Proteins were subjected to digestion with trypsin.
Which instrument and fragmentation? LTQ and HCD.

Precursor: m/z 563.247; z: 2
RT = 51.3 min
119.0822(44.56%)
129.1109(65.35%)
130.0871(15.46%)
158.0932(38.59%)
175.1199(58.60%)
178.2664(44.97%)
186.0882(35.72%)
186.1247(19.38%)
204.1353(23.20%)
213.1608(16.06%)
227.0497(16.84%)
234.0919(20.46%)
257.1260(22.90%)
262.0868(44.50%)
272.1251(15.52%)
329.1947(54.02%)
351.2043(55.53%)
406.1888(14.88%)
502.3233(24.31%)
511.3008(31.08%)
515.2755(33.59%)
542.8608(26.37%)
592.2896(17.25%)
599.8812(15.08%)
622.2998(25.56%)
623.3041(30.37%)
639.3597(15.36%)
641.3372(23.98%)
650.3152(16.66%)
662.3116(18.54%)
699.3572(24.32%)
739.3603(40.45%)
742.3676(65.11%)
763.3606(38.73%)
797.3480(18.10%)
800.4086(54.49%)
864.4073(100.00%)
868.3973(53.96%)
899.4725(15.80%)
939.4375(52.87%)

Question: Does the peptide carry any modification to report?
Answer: Yes, namely carbamidomethylation on C2 and oxidation on M5.

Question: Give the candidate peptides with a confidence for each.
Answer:
1) TC[Carbamidomethyl]TTM[Oxidation]WPGR | 0.99

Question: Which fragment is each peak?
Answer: {"y1-NH3": 158.0932, "y1": 175.1199, "a2": 234.0919, "b2": 262.0868, "y3": 329.1947, "y4": 515.2755, "y5": 662.3116, "y6-CH4SO": 699.3572, "y6": 763.3606, "y7-CH4SO": 800.4086, "y7": 864.4073}